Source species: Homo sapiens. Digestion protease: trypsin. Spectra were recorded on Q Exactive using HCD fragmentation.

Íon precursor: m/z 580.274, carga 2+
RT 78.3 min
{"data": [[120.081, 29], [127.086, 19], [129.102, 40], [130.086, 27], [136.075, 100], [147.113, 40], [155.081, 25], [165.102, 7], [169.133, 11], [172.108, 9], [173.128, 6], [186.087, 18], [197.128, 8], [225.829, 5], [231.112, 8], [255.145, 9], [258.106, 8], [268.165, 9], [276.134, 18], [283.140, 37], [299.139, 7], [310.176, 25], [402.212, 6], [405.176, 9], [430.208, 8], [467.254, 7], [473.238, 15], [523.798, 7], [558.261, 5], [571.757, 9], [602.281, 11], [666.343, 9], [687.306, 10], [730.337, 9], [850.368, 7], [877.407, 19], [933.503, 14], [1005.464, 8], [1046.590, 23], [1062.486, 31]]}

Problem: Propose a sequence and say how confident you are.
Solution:
* PGQFQEYYK (very strong)

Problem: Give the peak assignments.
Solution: 147.113 (y1), 310.176 (y2), 473.238 (y3), 602.281 (y4), 730.337 (y5), 877.407 (y6), 1005.464 (y7), 1062.486 (y8), 155.081 (b2), 283.140 (b3), 430.208 (b4), 558.261 (b5), 687.306 (b6), 850.368 (b7), 129.102 (y1-H2O), 130.086 (y1-NH3), 127.086 (a2), 255.145 (a3), 402.212 (a4), 571.757 (prec-NH3++), 186.087 (GQ internal), 258.106 (QE internal), 276.134 (QF internal), 405.176 (FQE internal), 120.081 (imm. F), 136.075 (imm. Y)

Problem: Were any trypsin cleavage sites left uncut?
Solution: No.

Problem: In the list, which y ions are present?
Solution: y1, y2, y3, y4, y5, y6, y7 and y8.

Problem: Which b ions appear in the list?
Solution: b2, b3, b4, b5, b6 and b7.